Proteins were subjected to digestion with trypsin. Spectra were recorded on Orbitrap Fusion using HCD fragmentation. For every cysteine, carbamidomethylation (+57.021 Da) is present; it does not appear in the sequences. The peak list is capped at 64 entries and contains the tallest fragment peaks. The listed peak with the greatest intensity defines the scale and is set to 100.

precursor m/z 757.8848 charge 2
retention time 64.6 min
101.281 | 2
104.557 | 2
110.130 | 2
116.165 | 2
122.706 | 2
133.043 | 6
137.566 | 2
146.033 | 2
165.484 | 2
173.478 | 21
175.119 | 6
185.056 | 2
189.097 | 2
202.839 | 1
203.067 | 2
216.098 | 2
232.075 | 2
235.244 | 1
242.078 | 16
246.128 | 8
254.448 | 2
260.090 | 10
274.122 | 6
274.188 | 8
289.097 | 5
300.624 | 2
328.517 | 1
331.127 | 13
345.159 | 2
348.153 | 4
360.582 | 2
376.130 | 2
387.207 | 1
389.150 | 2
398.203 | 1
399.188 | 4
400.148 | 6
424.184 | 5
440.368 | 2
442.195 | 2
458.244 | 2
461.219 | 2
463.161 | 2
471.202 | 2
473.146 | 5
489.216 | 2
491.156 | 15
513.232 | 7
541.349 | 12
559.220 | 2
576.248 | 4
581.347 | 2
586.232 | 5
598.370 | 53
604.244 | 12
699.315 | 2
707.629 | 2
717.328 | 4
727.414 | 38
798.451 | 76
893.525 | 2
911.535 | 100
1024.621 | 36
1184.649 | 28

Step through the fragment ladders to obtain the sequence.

Precursor record: m/z 757.8848 | charge 2+ | neutral mass 1513.755 Da.

y series, C-terminal residue first, counted from water plus a proton (19.018):
y1 175.119: +156.101 = R
y2 274.188: +99.069 = V
y? 541.349: +267.161 = unidentified residues
y? 598.370: +57.021 = G
y? 727.414: +129.044 = E
y? 798.451: +71.037 = A
y? 911.535: +113.084 = L/I
y? 1024.621: +113.086 = L/I
y? 1184.649: +160.028 = C(+57.02)
Difference between MH+ and the last y ion: 330.11 = unidentified residues

Series: b; read from: N-terminus; start: a proton (1.007):
b2 203.067: +202.060 = possibly A + M, or D + S (order not shown)
b3 260.090: +57.023 = G
b4 331.127: +71.037 = A
b5 491.156: +160.029 = C(+57.02)
b6 604.244: +113.088 = L/I
b7 717.328: +113.084 = L/I

Partial sequence: <gap 202.060>GACLLAEG<gap 267.161>VR. L = Leu or Ile.

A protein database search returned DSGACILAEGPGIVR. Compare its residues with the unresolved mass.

The gap of 202.060 is DS, calculated 202.059.
The gap of 267.161 is PGI, calculated 267.158.
Peptide mass: 1513.756 Da (calculated).

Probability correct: 0.99
Peak identities: 175.119: y1 | 274.188: y2 | 541.349: y5 | 598.370: y6 | 727.414: y7 | 798.451: y8 | 911.535: y9 | 1024.621: y10 | 1184.649: y11 | 203.067: b2 | 260.090: b3 | 331.127: b4 | 491.156: b5 | 604.244: b6 | 717.328: b7 | 581.347: y6-NH3 | 893.525: y9-H2O | 185.056: b2-H2O | 242.078: b3-H2O | 473.146: b5-H2O | 586.232: b6-H2O | 699.315: b7-H2O | 463.161: a5 | 576.248: a6 | 216.098: internal-SGA | 232.075: internal-AC | 246.128: internal-CI-CO | 274.122: internal-CI | 289.097: internal-GAC | 345.159: internal-ACI | 376.130: internal-SGAC | 387.207: internal-CIL | 458.244: internal-ACIL | 133.043: C(cam) immonium